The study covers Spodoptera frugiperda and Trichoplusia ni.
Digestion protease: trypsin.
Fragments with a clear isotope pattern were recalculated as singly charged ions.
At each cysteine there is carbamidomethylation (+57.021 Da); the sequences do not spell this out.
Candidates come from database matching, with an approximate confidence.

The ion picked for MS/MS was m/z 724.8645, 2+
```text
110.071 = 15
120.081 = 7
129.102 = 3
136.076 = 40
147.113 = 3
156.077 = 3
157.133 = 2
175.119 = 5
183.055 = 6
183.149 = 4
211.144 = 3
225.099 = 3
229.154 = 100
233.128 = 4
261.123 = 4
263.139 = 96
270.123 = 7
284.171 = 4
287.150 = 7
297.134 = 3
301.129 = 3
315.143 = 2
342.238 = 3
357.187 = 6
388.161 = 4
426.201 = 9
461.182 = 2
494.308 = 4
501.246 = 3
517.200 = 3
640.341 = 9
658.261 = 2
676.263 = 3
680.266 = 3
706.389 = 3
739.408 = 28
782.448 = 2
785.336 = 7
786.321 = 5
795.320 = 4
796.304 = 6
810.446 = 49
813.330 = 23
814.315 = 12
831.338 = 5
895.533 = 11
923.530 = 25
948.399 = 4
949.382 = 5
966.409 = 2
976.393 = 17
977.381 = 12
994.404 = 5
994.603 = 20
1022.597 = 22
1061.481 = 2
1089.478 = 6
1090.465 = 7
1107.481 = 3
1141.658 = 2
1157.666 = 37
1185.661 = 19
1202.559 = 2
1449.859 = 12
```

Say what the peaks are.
{"y2+ +PL": 229.154, "y3+ +L": 342.238, "b2+ +QW": 315.143, "b6+": 831.338, "b7+ +Y": 994.404, "b8+ +L": 1107.481, "y2-H2O+": 211.144, "b2-H2O+": 297.134, "b3-NH3+": 461.182, "b5-H2O+": 676.263, "b6-H2O+": 813.330, "b6-NH3+": 814.315, "b7-H2O+": 976.393, "b7-NH3+": 977.381, "b8-H2O+": 1089.478, "b8-NH3+": 1090.465, "b9-H2O+": 1202.559, "a2+": 287.150, "a7+": 966.409, "int(SHY)": 388.161, "int(SHYL)": 501.246, "int(YESH)": 517.200, "immonium H": 110.071, "immonium Y": 136.076}

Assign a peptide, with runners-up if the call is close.
1. QWYESHYLLPL - 0.99